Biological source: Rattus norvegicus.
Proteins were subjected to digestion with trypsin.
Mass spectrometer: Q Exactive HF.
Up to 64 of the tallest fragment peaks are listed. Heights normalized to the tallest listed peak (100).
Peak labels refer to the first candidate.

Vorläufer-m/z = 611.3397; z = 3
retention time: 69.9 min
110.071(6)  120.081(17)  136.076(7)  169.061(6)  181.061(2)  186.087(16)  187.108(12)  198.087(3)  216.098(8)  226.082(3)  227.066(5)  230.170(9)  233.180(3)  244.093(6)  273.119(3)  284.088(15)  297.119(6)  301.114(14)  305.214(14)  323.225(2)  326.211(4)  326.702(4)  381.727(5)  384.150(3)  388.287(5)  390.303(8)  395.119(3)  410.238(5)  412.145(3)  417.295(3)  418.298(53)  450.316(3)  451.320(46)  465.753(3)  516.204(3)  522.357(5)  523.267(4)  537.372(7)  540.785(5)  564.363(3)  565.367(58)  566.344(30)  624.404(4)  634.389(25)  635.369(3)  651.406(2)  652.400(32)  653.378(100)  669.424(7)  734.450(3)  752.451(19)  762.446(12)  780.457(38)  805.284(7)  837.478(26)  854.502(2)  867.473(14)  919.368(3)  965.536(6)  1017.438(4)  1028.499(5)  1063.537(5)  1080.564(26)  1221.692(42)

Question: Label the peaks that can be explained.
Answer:
m/z 451.320: y1 +K(+304.21)
m/z 566.344: y2 +D
m/z 653.378: y3 +S
m/z 752.451: y4 +V
m/z 867.473: y5 +D
m/z 418.298: b1 +(+304.21)-L
m/z 565.367: b2 +F
m/z 652.400: b3 +S
m/z 780.457: b4 +Q
m/z 837.478: b5 +G
m/z 965.536: b6 +Q
m/z 1080.564: b7 +D
m/z 635.369: y3-H2O
m/z 634.389: b3-H2O
m/z 762.446: b4-H2O
m/z 1063.537: b7-NH3
m/z 390.303: a1
m/z 537.372: a2
m/z 624.404: a3
m/z 186.087: internal-QG
m/z 187.108: internal-VS
m/z 198.087: internal-SQ-H2O
m/z 216.098: internal-SQ
m/z 244.093: internal-QD
m/z 273.119: internal-SQG
m/z 301.114: internal-GQD
m/z 120.081: imm F
m/z 305.214: cleaved tag

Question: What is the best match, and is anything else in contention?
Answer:
- (+304.21)-LFSQGQDVSDK(+304.21), 0.99

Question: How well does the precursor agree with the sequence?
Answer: Calc. m/z 611.3397, error 0.0 ppm.